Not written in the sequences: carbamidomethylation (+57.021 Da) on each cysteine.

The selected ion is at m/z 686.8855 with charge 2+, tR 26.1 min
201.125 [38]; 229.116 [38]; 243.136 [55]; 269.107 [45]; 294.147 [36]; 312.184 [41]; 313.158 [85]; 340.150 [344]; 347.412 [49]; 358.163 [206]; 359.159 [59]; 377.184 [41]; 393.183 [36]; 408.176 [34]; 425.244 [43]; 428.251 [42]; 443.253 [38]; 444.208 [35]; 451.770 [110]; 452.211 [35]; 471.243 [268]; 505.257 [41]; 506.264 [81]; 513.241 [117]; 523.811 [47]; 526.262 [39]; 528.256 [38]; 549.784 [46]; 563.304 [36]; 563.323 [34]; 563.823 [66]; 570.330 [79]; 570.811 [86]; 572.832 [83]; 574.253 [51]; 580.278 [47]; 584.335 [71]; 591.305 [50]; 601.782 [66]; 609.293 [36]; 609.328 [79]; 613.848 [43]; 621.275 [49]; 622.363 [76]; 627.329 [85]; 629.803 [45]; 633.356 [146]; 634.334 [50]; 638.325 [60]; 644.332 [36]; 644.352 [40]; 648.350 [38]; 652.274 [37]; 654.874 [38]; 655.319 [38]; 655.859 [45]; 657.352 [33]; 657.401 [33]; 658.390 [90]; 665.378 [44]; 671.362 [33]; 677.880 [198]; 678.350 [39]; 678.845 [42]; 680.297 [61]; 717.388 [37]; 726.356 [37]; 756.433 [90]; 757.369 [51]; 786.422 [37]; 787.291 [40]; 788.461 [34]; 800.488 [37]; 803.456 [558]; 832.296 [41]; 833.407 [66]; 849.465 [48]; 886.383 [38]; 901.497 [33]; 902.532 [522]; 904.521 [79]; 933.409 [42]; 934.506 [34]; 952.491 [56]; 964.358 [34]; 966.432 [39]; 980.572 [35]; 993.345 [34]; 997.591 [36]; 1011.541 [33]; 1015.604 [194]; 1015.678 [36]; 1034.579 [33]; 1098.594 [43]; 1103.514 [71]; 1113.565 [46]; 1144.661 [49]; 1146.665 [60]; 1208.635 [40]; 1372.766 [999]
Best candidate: EVEIVGIKETQK
Confidence: very high, 99%
PTMs: none; Elemental formula: C60H105N15O21; Theoretical neutral mass: 1371.7609 Da; Cleavages seen: 9 of 11; Protein: Elongation factor Tu (tufA, P0A6N3); Species: Escherichia coli
Matched peaks: 201.125 is a2; 229.116 is b2; 340.150 is b3-H2O; 358.163 is b3; 428.251 is GIKE internal; 443.253 is y8-NH3²⁺; 451.770 is y8²⁺; 471.243 is b4; 505.257 is y4; 563.823 is y10-H2O²⁺; 572.832 is y10²⁺; 609.328 is b6-H2O; 613.848 is y11-NH3²⁺; 622.363 is y11²⁺; 627.329 is b6; 633.356 is y5; 677.880 is p-H2O²⁺; 786.422 is y7-NH3; 803.456 is y7; 902.532 is y8; 997.591 is y9-H2O; 1015.604 is y9; 1098.594 is b10; 1144.661 is y10; 1208.635 is b11-H2O; 1372.766 is p

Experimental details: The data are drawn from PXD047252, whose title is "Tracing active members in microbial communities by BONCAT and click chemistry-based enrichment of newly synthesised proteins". Organisms in this study: Saccharomyces cerevisiae and Escherichia coli str. K-12 substr. W3110. Recorded for this sample: extract: newly synthesised protein eluate (amino acid-blocked streptavidin beads). The enzyme used for digestion was trypsin. For these measurements the instrument was Bruker Daltonics timsTOF series.